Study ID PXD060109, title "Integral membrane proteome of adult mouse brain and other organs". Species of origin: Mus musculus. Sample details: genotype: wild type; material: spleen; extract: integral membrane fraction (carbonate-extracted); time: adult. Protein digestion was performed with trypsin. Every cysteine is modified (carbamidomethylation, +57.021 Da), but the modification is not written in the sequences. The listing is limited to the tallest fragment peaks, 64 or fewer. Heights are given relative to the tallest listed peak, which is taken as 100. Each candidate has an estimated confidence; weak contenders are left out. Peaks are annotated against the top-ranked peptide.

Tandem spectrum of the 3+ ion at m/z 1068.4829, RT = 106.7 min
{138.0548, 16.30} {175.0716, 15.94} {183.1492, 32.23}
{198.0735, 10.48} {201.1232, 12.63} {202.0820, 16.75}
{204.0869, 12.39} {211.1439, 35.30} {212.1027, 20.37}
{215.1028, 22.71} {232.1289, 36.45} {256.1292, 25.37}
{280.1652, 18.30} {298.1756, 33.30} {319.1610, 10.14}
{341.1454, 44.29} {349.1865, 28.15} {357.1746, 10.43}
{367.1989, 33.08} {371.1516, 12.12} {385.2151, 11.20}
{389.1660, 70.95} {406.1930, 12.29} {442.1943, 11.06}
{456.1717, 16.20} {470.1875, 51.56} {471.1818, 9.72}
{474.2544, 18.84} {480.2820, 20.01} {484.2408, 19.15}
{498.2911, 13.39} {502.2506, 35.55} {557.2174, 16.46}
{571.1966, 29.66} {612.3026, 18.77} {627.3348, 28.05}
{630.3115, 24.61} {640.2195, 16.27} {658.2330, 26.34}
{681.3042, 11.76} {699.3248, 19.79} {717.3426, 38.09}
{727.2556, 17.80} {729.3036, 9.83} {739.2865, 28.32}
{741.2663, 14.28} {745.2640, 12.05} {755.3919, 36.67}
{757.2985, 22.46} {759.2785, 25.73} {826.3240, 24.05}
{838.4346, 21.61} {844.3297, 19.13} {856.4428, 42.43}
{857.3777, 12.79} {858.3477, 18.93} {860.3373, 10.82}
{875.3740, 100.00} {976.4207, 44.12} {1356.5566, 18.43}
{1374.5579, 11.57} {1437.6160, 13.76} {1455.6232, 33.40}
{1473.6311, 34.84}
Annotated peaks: 875.37 is y8, 389.17 is b4, 470.19 is internal-PNEE, 341.15 is internal-PNE, 976.42 is y9, 717.34 is b7, 232.13 is y2, 502.25 is b5, 211.14 is internal-PL, 1473.63 is b15, 1455.62 is b15-H2O, 298.18 is internal-PLS, 183.15 is internal-PL-CO, 571.20 is internal-PEGGDN(deam), 627.33 is internal-PLSSIE, 256.13 is b3-H2O, 630.31 is b6, 215.10 is y2-NH3, 212.10 is internal-PN, 699.32 is b7-H2O, 484.24 is b5-H2O, 858.35 is y8-NH3, 474.25 is a5, 612.30 is b6-H2O, 1356.56 is b14-H2O, 280.17 is internal-PLS-H2O, 202.08 is internal-SN, 557.22 is internal-PNEES, 456.17 is internal-PEGGD, 175.07 is b2, 498.29 is internal-PLSSI, 201.12 is internal-LS, 406.19 is y4, 371.15 is b4-H2O, 1374.56 is b14, 442.19 is internal-QSPE, 357.17 is internal-DIQ, 319.16 is y3
Candidate sequences:
  SSVDIQSPEGGDN(deam)SVPLSSIEQTPNEESSNV (confidence 0.80)
  something unlisted (confidence 0.20)